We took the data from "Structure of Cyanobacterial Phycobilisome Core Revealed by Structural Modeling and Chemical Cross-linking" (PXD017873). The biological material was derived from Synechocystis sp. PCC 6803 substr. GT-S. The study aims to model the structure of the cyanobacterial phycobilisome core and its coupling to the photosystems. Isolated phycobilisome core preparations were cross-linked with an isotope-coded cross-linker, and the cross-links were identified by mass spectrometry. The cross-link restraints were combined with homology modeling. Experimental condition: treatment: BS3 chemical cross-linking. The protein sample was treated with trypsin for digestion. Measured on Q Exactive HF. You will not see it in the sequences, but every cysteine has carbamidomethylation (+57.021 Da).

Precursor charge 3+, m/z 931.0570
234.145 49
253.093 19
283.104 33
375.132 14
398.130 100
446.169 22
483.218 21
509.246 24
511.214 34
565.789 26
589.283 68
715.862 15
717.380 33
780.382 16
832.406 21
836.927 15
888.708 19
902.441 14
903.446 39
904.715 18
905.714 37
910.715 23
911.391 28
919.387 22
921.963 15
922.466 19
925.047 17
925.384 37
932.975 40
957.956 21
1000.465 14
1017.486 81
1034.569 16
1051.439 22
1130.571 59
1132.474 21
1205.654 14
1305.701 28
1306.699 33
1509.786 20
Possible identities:
#1 EGNDLYNEMIESNVINADKPEESK plus an iron(III) ion in place of three protons (+52.911 Da), site not determined, 40%
Measured neutral mass: 2790.149 Da
Peaks accounted for: 234.145 = y2, 589.283 = y5, 717.380 = y6, 832.406 = y7, 903.446 = y8, 1017.486 = y9, 509.246 = y9²⁺, 1130.571 = y10, 565.789 = y10²⁺, 715.862 = y13²⁺, 780.382 = y14²⁺, 836.927 = y15²⁺, 902.441 = y16²⁺, 1000.465 = y9-NH3, 283.104 = b3-H2O, 398.130 = b4-H2O, 511.214 = b5-H2O, 925.047 = parent-H2O³⁺, 925.384 = parent-NH3³⁺